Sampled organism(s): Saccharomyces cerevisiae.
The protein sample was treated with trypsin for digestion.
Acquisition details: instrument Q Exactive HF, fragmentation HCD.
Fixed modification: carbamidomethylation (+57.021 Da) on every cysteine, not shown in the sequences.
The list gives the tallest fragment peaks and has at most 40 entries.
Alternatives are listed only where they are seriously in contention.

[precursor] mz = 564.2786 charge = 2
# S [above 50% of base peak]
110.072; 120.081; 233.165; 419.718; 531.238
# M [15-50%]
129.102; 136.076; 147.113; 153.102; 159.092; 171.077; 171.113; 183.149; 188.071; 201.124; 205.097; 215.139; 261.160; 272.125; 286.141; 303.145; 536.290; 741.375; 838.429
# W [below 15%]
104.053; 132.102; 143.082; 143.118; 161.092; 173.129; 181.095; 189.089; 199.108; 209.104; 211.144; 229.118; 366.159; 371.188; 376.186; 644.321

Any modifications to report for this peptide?
None.

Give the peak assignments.
303.15 = y2, 531.24 = y4, 644.32 = y5, 741.38 = y6, 371.19 = y6^2, 838.43 = y7, 419.72 = y7^2, 189.09 = b2, 171.08 = b2-H2O, 272.13 = b3-H2O, 161.09 = a2, 171.11 = int(TP-CO), 183.15 = int(PL-CO), 199.11 = int(TP), 211.14 = int(PL), 286.14 = int(STP), 366.16 = int(PMH), 536.29 = int(PPLPM), 104.05 = imm. M, 110.07 = imm. H, 120.08 = imm. F

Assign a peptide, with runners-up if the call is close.
TSTPPLPMHF [confident, 99%]